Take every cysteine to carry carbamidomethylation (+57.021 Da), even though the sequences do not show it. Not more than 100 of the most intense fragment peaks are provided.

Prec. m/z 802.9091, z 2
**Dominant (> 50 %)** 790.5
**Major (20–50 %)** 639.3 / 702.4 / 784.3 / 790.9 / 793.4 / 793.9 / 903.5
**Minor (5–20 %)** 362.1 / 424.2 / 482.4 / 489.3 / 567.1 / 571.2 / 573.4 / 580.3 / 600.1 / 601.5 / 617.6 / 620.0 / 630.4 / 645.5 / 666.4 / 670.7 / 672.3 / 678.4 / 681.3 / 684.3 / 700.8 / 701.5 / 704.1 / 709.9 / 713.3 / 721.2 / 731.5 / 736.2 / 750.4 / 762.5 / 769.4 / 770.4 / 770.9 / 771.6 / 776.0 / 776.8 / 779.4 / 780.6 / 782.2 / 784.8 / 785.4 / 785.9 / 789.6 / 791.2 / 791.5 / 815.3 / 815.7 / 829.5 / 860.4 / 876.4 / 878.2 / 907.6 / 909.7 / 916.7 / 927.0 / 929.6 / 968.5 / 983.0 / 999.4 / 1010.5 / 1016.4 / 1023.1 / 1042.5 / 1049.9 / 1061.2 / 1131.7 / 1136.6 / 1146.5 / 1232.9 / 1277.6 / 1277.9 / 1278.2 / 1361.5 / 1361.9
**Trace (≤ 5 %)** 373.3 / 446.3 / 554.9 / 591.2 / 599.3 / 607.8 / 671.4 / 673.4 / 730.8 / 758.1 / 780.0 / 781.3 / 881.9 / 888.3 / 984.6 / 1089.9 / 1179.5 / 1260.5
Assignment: GSVETDILPISMQSK
ID confidence: 0.99
Modifications: none
Elemental formula: C68H117N17O25S
Error: -5.7 ppm
Cleavages seen: 7 of 14
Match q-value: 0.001
Measured neutral mass: 1603.804 Da
Order taken from the database: G1-V3, P9-I10, S11-K15
Fragment annotation:
ion	m/z
b4	373.3
a5	446.3
b6-H2O	571.2
y5	580.3
b7-H2O	684.3
b7	702.4
y7	790.5
precursor-H2O^2	793.4
b8	815.3
y8	903.5
y9	1016.4
y10	1131.7
y12	1361.9

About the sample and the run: Sample origin: Prymnesium parvum. Proteolysis: trypsin. Acquisition details: instrument Orbitrap Fusion, fragmentation CID. The fragment scans are low resolution (about ±0.5 m/z).